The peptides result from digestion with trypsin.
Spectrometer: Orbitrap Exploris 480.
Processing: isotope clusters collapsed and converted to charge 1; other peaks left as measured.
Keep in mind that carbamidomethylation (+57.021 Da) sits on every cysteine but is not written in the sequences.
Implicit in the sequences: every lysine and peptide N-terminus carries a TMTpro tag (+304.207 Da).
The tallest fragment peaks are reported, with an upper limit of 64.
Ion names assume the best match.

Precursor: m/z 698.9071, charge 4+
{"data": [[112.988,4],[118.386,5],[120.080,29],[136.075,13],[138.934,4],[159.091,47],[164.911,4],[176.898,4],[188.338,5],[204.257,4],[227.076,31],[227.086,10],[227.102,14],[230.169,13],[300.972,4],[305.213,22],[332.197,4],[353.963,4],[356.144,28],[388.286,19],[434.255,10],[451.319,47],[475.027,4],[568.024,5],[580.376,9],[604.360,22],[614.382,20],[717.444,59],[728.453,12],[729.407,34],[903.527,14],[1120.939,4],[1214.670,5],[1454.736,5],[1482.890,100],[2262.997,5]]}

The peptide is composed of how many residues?
Length: 15 residues.

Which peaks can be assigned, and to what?
* 451.319 = y1
* 614.382 = y2
* 729.407 = y3
* 434.255 = b1
* 604.360 = b3
* 717.444 = b4
* 903.527 = b5
* 1482.890 = b7
* 227.102 = int PE
* 356.144 = int PEE
* 580.376 = int FK
* 120.080 = imm. F
* 136.075 = imm. Y
* 159.091 = imm. W
* 305.213 = whole tag

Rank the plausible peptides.
EIGLWFKPEELIDYK
Probability correct: 0.99
Alternative assignments: none

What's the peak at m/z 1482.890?
The peak at m/z 1482.890 belongs to b7, i.e. the first 7 residues (EIGLWFK), charge 1+.

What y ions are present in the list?
y1, y2 and y3.

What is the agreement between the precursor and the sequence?
The mass error is +0.4 ppm, as the calculated m/z is 698.9068.

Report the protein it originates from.
Nucleoside diphosphate kinase B (Nme2, P19804), residues 129 to 143 (shared; other genes: 1).